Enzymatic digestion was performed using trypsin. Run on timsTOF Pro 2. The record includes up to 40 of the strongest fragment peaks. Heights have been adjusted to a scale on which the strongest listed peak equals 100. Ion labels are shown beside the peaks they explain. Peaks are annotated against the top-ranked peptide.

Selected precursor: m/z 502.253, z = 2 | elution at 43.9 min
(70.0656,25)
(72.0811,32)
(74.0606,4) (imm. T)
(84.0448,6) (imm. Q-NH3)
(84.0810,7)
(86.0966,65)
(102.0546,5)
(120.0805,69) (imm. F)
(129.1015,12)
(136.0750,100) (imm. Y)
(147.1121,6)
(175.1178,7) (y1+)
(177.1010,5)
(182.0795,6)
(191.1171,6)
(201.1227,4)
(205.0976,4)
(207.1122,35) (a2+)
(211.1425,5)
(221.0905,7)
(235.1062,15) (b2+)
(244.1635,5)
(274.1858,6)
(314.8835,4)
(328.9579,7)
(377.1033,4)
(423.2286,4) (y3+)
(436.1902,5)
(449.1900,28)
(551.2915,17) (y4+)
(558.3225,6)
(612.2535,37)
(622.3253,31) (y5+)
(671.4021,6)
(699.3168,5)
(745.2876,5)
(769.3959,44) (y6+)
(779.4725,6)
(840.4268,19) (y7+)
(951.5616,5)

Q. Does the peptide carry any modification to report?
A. No, none to report.

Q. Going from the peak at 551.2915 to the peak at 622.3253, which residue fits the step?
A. A difference of 71.0338 is observed; it matches alanine (A), residue mass 71.0371.

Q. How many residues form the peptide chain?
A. It has 8 residues.

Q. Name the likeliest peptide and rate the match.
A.
1. YAFAQTFR | 0.99

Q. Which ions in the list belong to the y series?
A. y1, y3, y4, y5, y6 and y7.

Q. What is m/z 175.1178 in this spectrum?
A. That peak, m/z 175.1178, is y1+: the last residue (R), charge 1+.

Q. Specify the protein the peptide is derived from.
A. Elongation factor G, mitochondrial (GSPATT00002413001, A0DGW7), residues 611 to 618; number of other genes with the same peptide: 1.

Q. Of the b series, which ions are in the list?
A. b2.